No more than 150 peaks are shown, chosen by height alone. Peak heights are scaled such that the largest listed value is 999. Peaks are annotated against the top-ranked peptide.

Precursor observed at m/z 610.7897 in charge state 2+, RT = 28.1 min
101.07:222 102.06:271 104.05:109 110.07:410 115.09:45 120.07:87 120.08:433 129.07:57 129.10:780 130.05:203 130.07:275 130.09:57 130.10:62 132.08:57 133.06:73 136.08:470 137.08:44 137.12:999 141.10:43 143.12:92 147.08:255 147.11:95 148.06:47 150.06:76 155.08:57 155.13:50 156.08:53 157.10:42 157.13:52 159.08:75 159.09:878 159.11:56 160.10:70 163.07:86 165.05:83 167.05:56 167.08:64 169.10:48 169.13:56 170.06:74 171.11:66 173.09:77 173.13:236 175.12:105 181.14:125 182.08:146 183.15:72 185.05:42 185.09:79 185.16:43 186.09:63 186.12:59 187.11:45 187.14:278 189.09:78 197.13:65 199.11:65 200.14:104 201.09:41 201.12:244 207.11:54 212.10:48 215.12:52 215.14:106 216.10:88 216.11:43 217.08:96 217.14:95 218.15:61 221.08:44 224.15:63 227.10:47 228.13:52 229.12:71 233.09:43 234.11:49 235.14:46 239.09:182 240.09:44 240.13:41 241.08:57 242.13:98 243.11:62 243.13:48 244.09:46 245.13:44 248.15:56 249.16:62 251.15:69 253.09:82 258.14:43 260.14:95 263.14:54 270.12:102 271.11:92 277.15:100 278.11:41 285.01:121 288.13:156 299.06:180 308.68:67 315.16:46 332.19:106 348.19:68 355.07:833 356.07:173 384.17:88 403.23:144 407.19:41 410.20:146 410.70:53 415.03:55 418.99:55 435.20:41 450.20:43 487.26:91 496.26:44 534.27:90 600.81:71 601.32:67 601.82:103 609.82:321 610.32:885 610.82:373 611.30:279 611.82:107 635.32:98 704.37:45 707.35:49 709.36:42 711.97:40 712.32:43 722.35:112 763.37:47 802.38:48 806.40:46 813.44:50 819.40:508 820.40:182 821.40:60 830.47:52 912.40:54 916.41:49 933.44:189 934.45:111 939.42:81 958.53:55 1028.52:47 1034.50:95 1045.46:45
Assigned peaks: 104.05 [imm. M] | 129.10 [y1-H2O] | 130.09 [y1-NH3] | 147.11 [y1] | 159.09 [imm. W] | 160.10 [imm. W isotope] | 200.14 [y2-H2O] | 201.12 [y2-NH3] | 218.15 [y2] | 260.14 [a2] | 270.12 [b2-H2O] | 288.13 [b2] | 315.16 [y3-NH3] | 332.19 [y3] | 384.17 [b3-H2O] | 403.23 [y4] | 410.20 [y8++] | 534.27 [y5] | 635.32 [y6] | 722.35 [y7] | 802.38 [y8-NH3] | 819.40 [y8] | 820.40 [y8 isotope] | 933.44 [y9] | 934.45 [y9 isotope] | 1034.50 [y10]
Rank 1: WTNPSTMANAK (prob. 99%)
PTMs: none; Monoisotopic mass: 1219.5656 Da; Error: -0.6 ppm; Share of listed intensity explained: 25%; Protein: Serpin B5 (SERPINB5, P36952); Protein's organism: Homo sapiens; Neutral mass: 1219.565 Da

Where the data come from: Origin (species): Homo sapiens. Conditions of this sample: material: cell lysate; method: SILAC, Q Exactive; silac pair: MCF-10A vs MCF-7. How were the ions fragmented? By HCD.